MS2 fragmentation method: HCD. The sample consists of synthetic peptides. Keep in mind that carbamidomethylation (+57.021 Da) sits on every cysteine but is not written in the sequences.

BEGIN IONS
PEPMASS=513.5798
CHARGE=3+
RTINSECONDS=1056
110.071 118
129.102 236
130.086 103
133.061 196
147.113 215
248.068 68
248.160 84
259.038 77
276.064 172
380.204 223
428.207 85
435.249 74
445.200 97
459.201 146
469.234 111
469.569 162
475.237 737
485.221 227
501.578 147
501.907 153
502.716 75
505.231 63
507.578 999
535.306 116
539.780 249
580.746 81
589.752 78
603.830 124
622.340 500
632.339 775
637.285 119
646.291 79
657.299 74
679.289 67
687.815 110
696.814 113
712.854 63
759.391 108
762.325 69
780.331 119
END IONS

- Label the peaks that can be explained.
  110.071 immonium H; 129.102 y1-H2O; 130.086 y1-NH3; 147.113 y1; 248.068 a2; 248.160 y2; 276.064 b2; 380.204 y7^2; 459.201 b8^2; 475.237 y13^3; 502.716 b9^2; 507.578 parent-H2O^3; 535.306 y5; 539.780 y10^2; 580.746 b11-H2O^2; 589.752 b11^2; 603.830 y11^2; 622.340 y6; 632.339 y12^2; 637.285 b12-H2O^2; 646.291 b12^2; 679.289 b6; 687.815 b13-H2O^2; 696.814 b13^2; 759.391 y7; 762.325 b7-H2O; 780.331 b7

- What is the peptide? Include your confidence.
  * DCGKAFTHSSSLTK - near certain